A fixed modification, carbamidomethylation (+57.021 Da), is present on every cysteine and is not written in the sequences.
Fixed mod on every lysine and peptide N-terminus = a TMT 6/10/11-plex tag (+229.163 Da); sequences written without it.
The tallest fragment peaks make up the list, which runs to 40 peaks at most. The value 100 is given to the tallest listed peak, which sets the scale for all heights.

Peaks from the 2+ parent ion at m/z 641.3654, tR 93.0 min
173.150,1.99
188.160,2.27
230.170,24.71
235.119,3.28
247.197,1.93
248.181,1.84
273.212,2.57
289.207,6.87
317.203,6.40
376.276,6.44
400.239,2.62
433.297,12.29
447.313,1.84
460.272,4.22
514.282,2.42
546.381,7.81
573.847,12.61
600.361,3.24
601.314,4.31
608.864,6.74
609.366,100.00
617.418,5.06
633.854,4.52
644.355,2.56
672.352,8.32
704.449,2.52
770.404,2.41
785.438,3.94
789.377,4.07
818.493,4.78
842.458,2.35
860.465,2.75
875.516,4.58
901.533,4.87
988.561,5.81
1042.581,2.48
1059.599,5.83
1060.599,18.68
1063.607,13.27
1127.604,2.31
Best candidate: SM(ox)NSALGK
Certainty: 99%
Other possibilities: nothing close
Matched intensity: 65%; Bond coverage: 7 of 7; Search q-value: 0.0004; Source protein: Aminoacyl tRNA synthase complex-interacting multifunctional protein 2 (AIMP2, Q13155); Taxon: Homo sapiens; Order taken from the database: none
Fragment ions: 376.276 = y1+, 433.297 = y2+, 546.381 = y3+, 617.418 = y4+, 704.449 = y5+, 818.493 = y6+, 317.203 = b1+, 901.533 = y7-CH4SO+, 400.239 = b2-CH4SO+, 514.282 = b3-CH4SO+, 601.314 = b4-CH4SO+, 672.352 = b5-CH4SO+, 785.438 = b6-CH4SO+, 842.458 = b7-CH4SO+, 289.207 = a1+, 609.366 = precursor-CH4SO++, 230.170 = cleaved tag

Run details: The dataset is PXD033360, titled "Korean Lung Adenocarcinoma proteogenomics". The biological material was derived from Homo sapiens. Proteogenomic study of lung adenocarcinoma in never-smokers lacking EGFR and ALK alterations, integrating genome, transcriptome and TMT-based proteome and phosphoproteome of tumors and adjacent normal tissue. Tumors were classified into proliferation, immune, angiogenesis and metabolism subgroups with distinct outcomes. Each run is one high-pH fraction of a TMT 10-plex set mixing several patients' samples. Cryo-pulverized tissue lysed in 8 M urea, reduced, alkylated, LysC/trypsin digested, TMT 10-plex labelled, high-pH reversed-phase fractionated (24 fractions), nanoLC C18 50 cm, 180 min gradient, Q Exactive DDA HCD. Sample details: material: lung tissue; clinical group: never-smoker lung adenocarcinoma without EGFR or ALK alteration; extract: tryptic peptides, high-pH reversed-phase fraction, global proteome; fraction: 24. Proteolysis: trypsin. Spectra from Q Exactive, fragmentation method HCD.